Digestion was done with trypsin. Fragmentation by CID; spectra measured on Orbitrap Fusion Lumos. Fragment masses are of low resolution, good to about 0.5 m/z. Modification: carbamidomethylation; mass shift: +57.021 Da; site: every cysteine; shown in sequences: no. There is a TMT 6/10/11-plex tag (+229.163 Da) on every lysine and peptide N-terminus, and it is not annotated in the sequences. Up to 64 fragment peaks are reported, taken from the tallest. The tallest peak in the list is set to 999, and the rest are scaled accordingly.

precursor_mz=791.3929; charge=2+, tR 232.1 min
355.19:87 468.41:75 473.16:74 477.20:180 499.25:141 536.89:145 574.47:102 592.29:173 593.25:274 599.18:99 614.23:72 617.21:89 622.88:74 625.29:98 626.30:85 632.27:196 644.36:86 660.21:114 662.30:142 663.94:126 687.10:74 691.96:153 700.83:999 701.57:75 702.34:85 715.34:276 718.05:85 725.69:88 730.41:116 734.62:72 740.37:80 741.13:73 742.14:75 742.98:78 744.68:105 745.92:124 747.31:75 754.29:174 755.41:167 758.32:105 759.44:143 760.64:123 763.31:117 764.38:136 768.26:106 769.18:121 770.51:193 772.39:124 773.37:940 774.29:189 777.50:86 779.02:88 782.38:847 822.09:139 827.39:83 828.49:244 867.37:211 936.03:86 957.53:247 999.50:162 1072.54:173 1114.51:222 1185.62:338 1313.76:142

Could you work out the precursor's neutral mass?
Multiplying (m/z − 1.00728) by 2 gives a neutral mass of 1580.771 Da.

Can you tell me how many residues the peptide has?
Residue count: 12.

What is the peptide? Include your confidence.
DAEGILEDLQSY
Reliability: 99%

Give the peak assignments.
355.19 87 unassigned
468.41 75 unassigned
473.16 74 unassigned
477.20 180 unassigned
499.25 141 unassigned
536.89 145 unassigned
574.47 102 unassigned
592.29 173 unassigned
593.25 274 unassigned
599.18 99 unassigned
614.23 72 unassigned
617.21 89 unassigned
622.88 74 unassigned
625.29 98 y5
626.30 85 unassigned
632.27 196 unassigned
644.36 86 unassigned
660.21 114 unassigned
662.30 142 unassigned
663.94 126 unassigned
687.10 74 unassigned
691.96 153 unassigned
700.83 999 unassigned
701.57 75 unassigned
702.34 85 unassigned
715.34 276 b5
718.05 85 unassigned
725.69 88 unassigned
730.41 116 unassigned
734.62 72 unassigned
740.37 80 unassigned
741.13 73 unassigned
742.14 75 unassigned
742.98 78 unassigned
744.68 105 unassigned
745.92 124 unassigned
747.31 75 unassigned
754.29 174 y6
755.41 167 unassigned
758.32 105 unassigned
759.44 143 unassigned
760.64 123 unassigned
763.31 117 unassigned
764.38 136 unassigned
768.26 106 unassigned
769.18 121 unassigned
770.51 193 unassigned
772.39 124 unassigned
773.37 940 unassigned
774.29 189 unassigned
777.50 86 unassigned
779.02 88 unassigned
782.38 847 prec-18^2
822.09 139 unassigned
827.39 83 unassigned
828.49 244 b6
867.37 211 y7
936.03 86 unassigned
957.53 247 b7
999.50 162 unassigned
1072.54 173 b8
1114.51 222 unassigned
1185.62 338 b9
1313.76 142 b10

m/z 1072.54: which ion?
The ion at m/z 1072.54 is b8, corresponding to the first 8 residues (DAEGILED), charge 1+.

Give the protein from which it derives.
Fam49b protein (Cyrib, B2GUZ9), residues 45 to 56.

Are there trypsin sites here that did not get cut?
The peptide contains none.

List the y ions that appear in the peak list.
y5, y6 and y7.